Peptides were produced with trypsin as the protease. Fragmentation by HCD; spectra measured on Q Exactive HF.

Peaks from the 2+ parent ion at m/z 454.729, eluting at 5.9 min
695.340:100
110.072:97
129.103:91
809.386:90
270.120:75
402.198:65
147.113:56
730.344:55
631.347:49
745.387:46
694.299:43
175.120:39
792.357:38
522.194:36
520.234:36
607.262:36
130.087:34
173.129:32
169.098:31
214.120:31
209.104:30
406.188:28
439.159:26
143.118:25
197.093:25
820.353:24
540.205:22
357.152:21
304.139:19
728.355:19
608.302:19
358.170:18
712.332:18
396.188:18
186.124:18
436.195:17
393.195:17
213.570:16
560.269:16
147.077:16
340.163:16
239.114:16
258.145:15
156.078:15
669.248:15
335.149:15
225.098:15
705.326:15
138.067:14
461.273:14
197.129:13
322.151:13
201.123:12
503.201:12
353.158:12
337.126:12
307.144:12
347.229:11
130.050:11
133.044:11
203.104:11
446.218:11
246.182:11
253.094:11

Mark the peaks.
y1+: 147.11
y2+: 246.18
y3+: 347.23
y4+: 461.27
y5+: 608.30
y6+: 695.34
y7+: 809.39
b2+: 214.12
y1-H2O+: 129.10
y1-NH3+: 130.09
y6-CH4SO+: 631.35
y7-CH4SO+: 745.39
y7-NH3+: 792.36
y7-H2O++: 396.19
b2-NH3+: 197.09
a2+: 186.12
parent-NH3++: 446.22

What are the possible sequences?
VNSM[+15.9949]NTVK (almost certain, 99%)

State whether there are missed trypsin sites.
No, none.

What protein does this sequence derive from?
Vinculin (vclb, A0A0S2I7K2), residues 192 to 199.

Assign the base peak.
m/z 695.340: y6+, the last 6 residues (SMNTVK), charge 1+.